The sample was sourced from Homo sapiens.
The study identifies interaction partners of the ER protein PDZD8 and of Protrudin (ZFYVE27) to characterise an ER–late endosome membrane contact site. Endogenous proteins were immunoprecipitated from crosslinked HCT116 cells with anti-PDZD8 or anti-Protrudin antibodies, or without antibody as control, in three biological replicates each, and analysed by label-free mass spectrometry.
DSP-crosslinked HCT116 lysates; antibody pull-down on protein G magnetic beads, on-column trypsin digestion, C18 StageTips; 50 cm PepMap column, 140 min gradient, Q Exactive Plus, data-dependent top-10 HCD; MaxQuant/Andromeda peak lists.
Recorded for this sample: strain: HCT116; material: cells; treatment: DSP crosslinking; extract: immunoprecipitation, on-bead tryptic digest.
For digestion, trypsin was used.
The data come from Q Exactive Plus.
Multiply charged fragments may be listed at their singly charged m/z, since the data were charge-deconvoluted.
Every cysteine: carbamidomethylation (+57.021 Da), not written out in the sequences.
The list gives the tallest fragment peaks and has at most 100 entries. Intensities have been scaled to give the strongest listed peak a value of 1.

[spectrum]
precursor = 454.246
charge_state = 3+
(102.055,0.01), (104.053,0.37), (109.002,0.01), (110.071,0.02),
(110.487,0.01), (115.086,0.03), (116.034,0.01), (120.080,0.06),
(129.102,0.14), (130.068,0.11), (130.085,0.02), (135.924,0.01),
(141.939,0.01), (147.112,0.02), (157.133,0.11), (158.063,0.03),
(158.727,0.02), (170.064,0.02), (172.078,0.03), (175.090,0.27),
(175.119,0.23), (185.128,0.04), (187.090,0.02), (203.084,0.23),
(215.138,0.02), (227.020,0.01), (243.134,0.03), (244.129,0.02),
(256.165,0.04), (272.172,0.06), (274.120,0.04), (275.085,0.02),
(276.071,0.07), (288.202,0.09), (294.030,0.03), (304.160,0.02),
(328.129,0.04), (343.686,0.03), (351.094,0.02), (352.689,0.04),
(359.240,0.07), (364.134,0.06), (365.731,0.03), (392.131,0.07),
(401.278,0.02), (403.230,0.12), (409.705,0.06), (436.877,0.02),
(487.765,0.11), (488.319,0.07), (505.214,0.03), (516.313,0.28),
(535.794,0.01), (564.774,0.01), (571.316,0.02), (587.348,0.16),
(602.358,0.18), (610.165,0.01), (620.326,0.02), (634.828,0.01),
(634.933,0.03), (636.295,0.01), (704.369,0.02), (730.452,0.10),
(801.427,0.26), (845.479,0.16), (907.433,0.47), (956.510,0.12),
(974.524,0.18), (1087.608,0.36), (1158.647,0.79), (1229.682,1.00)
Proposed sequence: MAALEDKNSLLR (99%)
PTMs: none
Source protein: Liprin-alpha-1 (PPFIA1, Q13136)
Neutral mass: 1359.716 Da
Assignments: y11+ (1229.682), y10+ (1158.647), imm(M) (104.053), y9+ (1087.608), a2+ (175.090), y1+ (175.119), b2+ (203.084), y5+ (602.358), y8+ (974.524), y7+ (845.479), y8-H2O+ (956.510), AL-CO internal (157.133), y8++ (487.765), y6+ (730.452), y2+ (288.202), y4+ (488.319), AAL internal (256.165), AL internal (185.128), b3+ (274.120), y6++ (365.731), LE internal (243.134), y10-NH3++ (571.316), LE-CO internal (215.138), DK internal (244.129), y9-NH3++ (535.794), imm(E) (102.055)